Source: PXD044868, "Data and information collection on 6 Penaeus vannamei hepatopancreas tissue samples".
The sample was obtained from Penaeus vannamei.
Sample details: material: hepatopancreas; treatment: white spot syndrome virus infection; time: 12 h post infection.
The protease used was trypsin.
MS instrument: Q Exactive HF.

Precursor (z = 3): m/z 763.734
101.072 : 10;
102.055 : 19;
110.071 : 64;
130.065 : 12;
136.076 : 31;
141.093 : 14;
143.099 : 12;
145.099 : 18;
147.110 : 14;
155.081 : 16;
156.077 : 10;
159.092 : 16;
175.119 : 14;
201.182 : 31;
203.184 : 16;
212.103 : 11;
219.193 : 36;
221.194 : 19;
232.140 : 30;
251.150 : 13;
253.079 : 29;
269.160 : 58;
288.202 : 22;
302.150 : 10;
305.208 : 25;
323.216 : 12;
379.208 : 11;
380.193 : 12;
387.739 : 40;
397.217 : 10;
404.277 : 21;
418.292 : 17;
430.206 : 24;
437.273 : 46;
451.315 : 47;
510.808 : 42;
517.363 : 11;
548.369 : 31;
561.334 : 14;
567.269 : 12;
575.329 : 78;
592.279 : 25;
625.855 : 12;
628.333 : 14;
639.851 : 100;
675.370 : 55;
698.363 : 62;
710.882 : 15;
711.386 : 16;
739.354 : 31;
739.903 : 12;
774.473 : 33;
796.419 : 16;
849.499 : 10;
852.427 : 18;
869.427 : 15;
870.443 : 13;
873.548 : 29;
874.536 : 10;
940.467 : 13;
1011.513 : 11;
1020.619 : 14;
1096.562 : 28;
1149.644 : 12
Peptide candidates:
* (+304.21)-RAIEVFEEAAGNPGFQHL, 99%
Share of listed intensity explained: 56%; Cleavages seen: 11 of 17; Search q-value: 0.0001; Order not shown by the fragments: R1-I3, G11-N12, P13-F15, H17-L18
Marked peaks:
101.07	immonium Q
102.06	immonium E
110.07	immonium H
155.08	internal-PG
212.10	internal-NP
251.15	y2-H2O+
269.16	y2+
302.15	internal-PGF
323.22	b3++
379.21	y3-H2O+
380.19	y3-NH3+
387.74	b4++
397.22	y3+
430.21	internal-PGFQ
437.27	b5++
510.81	b6++
575.33	b7++
639.85	b8++
675.37	b9++
698.36	y6+
710.88	b10++
711.39	b10++ 13C
774.47	b4+
796.42	b12++
869.43	y8+
873.55	b5+
940.47	y9+
1011.51	y10+
1020.62	b6+
1149.64	b7+